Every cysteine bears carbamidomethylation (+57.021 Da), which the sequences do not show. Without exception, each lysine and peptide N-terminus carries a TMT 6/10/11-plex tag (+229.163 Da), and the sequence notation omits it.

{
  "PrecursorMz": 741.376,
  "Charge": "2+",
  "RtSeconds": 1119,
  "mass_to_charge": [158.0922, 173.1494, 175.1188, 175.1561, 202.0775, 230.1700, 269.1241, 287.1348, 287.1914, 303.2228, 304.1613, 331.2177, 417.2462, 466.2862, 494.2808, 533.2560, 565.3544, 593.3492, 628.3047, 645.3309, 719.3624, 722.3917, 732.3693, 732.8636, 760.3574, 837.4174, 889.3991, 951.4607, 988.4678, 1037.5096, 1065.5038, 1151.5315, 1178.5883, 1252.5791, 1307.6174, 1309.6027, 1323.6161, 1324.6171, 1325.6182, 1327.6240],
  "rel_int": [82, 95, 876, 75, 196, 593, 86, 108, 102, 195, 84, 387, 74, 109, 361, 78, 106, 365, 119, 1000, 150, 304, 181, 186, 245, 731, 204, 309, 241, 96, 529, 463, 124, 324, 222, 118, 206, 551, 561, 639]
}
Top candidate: TYVEDNNIER, very high
Modifications: only the fixed ones; Molecular formula: C60[13C]4H101N16[15N]O23; Bonds covered: 9 of 9; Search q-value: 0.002; Protein match: DNA helicase RecQ (recQ, A0A5R9PSX4); Location: 609-618
Identified fragments:
y1-NH3: 158.0922
y1: 175.1188
whole tag: 230.1700
y2-NH3: 287.1348
a1: 303.2228
y2: 304.1613
b1: 331.2177
y3: 417.2462
a2: 466.2862
b2: 494.2808
a3: 565.3544
b3: 593.3492
y5-NH3: 628.3047
y5: 645.3309
b4: 722.3917
parent-H2O++: 732.3693
parent-NH3++: 732.8636
y6: 760.3574
b5: 837.4174
y7: 889.3991
b6: 951.4607
y8: 988.4678
a7: 1037.5096
b7: 1065.5038
y9: 1151.5315
b8: 1178.5883

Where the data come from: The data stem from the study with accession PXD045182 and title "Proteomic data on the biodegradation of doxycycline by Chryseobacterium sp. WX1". The sample analysed here came from Chryseobacterium sp. P567. Conditions of this sample: strain: WX1; material: cells; time: 24 h; medium: doxycycline degradation medium. Proteins were digested with trypsin. Measured on Orbitrap Exploris 480 (HCD).